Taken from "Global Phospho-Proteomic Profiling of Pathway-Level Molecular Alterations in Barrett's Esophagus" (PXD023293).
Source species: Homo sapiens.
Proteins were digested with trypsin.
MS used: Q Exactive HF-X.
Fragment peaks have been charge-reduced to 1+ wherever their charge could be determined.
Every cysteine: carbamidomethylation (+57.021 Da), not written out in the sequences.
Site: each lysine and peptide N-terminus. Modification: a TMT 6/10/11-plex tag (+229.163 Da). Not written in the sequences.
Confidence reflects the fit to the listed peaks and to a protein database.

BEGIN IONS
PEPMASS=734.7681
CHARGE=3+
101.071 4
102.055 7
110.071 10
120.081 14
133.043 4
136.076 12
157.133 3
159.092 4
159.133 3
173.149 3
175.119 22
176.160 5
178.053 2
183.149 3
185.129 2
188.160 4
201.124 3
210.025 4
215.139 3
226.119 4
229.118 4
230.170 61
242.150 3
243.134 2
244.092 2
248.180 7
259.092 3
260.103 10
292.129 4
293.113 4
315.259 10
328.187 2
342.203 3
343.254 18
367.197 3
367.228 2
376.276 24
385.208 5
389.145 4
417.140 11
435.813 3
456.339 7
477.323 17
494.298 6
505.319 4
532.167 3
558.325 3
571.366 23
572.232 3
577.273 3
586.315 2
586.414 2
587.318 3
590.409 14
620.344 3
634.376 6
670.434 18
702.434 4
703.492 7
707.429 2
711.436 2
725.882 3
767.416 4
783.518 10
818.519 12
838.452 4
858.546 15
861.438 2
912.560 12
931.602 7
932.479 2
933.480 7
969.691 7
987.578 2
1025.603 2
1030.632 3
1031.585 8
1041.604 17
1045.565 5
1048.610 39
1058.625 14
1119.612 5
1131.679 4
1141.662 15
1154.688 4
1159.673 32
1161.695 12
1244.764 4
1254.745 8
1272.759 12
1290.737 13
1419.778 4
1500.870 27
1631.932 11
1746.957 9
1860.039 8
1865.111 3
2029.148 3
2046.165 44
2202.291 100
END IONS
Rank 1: ILDVLEEIPKNAAYR
Confidence: near certain
Modified residues: only the fixed ones
Formula: C95[13C]8H170N22[15N]2O28
Calculated mass: 2201.2825 Da
Matched intensity: 47%
Bonds covered: 10 of 14
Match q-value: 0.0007
Source protein: NADH dehydrogenase [ubiquinone] 1 alpha subcomplex subunit 5 (NDUFA5, Q16718)
Observed mass: 2201.282 Da
Assignments: 175.119 -> y1 +R | 1048.610 -> y7 | 1161.695 -> y8 +I | 1290.737 -> y9 +E | 1419.778 -> y10 +E | 1631.932 -> y12 +VL | 1746.957 -> y13 +D | 1860.039 -> y14 +L | 343.254 -> b1 +I | 456.339 -> b2 +L | 571.366 -> b3 +D | 670.434 -> b4 +V | 783.518 -> b5 +L | 912.560 -> b6 +E | 1041.604 -> b7 +E | 1154.688 -> b8 +I | 1865.111 -> b13 | 577.273 -> y5-NH3 | 1031.585 -> y7-NH3 | 315.259 -> a1 | 2202.291 -> precursor | 328.187 -> internal-LDV | 342.203 -> internal-VLE | 711.436 -> internal-PKNAA | 102.055 -> imm E | 136.076 -> imm Y | 230.170 -> whole tag